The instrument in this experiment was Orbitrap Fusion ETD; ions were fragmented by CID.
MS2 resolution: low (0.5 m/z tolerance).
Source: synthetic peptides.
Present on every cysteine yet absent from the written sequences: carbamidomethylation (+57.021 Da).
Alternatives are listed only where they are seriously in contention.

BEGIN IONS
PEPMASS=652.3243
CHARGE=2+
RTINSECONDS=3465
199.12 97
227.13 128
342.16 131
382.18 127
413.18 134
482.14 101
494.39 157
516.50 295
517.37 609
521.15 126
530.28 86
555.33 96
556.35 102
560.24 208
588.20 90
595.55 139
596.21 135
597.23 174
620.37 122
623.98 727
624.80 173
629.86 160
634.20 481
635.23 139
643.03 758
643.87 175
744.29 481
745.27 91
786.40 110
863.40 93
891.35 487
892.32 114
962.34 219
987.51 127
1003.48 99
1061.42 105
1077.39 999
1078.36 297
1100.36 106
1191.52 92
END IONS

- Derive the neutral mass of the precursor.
  1302.634 Da. Working: subtract the proton mass 1.00728 from the m/z, then multiply by 2.

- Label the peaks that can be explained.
  482.14 -> y4 | 597.23 -> y5 | 744.29 -> y6 | 891.35 -> y7 | 962.34 -> y8 | 1077.39 -> y9 | 596.21 -> y10++ | 227.13 -> b2 | 342.16 -> b3 | 413.18 -> b4 | 560.24 -> b5 | 1100.36 -> b9 | 199.12 -> a2 | 643.03 -> prec-H2O++ | 745.27 -> y6 M+1 | 892.32 -> y7 M+1 | 1078.36 -> y9 M+1

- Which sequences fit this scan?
  #1 ILDAFFDFMGK - confident, 99%

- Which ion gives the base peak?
  The annotation at m/z 1077.39 is y9, which stands for the last 9 residues (DAFFDFMGK), charge 1+.

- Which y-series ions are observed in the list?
  y4, y5, y6, y7, y8, y9 and y10.

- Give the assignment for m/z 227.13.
  Ion b2 is the peak at m/z 227.13: the first 2 residues (IL), charge 1+.

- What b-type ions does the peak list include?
  b2, b3, b4, b5 and b9.